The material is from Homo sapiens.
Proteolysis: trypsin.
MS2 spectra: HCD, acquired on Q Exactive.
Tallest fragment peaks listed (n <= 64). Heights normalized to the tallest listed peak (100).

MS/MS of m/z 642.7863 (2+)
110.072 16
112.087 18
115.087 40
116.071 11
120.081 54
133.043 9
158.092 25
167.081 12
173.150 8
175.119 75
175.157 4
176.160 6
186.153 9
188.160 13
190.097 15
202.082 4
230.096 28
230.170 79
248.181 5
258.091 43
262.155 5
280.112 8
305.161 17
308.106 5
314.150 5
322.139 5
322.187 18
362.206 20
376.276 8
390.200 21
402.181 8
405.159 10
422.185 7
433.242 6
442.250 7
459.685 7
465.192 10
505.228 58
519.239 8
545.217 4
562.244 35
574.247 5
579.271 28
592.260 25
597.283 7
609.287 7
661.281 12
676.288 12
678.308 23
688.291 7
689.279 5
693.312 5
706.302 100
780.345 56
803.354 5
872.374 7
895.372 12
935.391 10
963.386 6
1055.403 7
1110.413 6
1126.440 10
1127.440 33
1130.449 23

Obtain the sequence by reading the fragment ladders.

Precursor neutral mass is 1283.558 Da (m/z 642.7863, charge state 2+).

The y series goes from the C-terminus, and its starting value is water plus a proton (19.018):
y1 175.119: +156.101 = R
y2 322.187: +147.068 = F
y4 579.271: +257.084 = a mass that would fit C(+57.02) + P, or E + Q
y5 693.312: +114.041 = N
y6 780.345: +87.033 = S
y7 895.372: +115.027 = D
What remains between the final y ion and the whole peptide (MH+)? 389.19 = C(+57.02) with the terminal +229.16

We read the b series from the N-terminus, starting from a proton (1.007):
b1 390.200: +389.193 = C(+57.02) with the terminal +229.16
b2 505.228: +115.028 = D
b3 592.260: +87.032 = S
b4 706.302: +114.042 = N
b5 803.354: +97.052 = P
b6 963.386: +160.032 = C(+57.02)
Gap between the last b ion and the whole peptide (MH+, less water): 303.17 = a mass that would fit F + R

The peptide [TMT6plex]-C[Carbamidomethyl]DSNPC[Carbamidomethyl]FR is the match, with a theoretical mass of 1283.559 Da.

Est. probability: 0.99
Ions assigned:
  706.302 b4
  230.170 cleaved tag
  175.119 y1
  505.228 b2
  780.345 y6
  120.081 F immonium
  258.091 int PC[Carbamidomethyl]
  562.244 y4-NH3
  579.271 y4
  230.096 int PC[Carbamidomethyl]-CO
  158.092 y1-NH3
  592.260 b3
  678.308 a4
  390.200 b1
  362.206 a1
  112.087 R-NH3 immonium
  322.187 y2
  305.161 y2-NH3
  676.288 y5-NH3
  895.372 y7
  935.391 a6
  465.192 y3-NH3
  405.159 int PC[Carbamidomethyl]F
  133.043 C(cam) immonium
  280.112 int C[Carbamidomethyl]F-CO
  688.291 b4-H2O
  963.386 b6
  693.312 y5
  308.106 int C[Carbamidomethyl]F
  803.354 b5
  574.247 b3-H2O
  689.279 b4-NH3
  202.082 int SN